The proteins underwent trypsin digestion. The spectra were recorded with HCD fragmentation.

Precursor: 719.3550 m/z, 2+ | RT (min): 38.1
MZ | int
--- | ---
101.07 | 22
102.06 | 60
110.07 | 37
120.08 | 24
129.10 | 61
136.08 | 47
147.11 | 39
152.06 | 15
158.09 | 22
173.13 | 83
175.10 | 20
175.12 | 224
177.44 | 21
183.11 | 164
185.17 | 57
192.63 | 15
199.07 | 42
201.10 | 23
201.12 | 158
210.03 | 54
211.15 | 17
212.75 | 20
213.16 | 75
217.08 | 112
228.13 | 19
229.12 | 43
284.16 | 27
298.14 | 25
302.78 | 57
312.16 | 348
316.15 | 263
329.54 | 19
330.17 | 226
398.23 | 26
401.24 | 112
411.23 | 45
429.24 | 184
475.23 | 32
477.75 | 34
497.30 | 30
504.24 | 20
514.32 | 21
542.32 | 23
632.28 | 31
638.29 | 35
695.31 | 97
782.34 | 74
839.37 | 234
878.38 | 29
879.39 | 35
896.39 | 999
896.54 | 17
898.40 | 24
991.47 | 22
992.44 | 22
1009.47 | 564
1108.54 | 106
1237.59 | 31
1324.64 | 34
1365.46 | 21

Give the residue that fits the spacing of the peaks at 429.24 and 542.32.
The separation is 113.08, consistent with leucine or isoleucine (L/I) at residue mass 113.08.

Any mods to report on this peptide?
No modification to report.

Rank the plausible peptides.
{"ISEVLGGSGYNADR": 0.99}

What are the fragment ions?
imm. E = 102.06; imm. Y = 136.08; y1-NH3 = 158.09; a2 = 173.13; y1 = 175.12; b2-H2O = 183.11; internal-VL-CO = 185.17; internal-SE-H2O = 199.07; b2 = 201.12; internal-VL = 213.16; internal-SE = 217.08; internal-LGG = 228.13; internal-EV = 229.12; internal-SEV-H2O = 298.14; b3-H2O = 312.16; internal-SEV = 316.15; b3 = 330.17; a4 = 401.24; b4-H2O = 411.23; b4 = 429.24; y4 = 475.23; a5 = 514.32; b5 = 542.32; y5 = 638.29; y6 = 695.31; y7 = 782.34; y8 = 839.37; y9-H2O = 878.38; y9 = 896.39; y10-H2O = 991.47; y10-NH3 = 992.44; y10 = 1009.47; y11 = 1108.54; y12 = 1237.59

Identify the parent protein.
EFR3 homolog B (Efr3b, A0A8I5ZM57, Rattus norvegicus), residues 660 to 673; it is shared, with other genes numbering 1.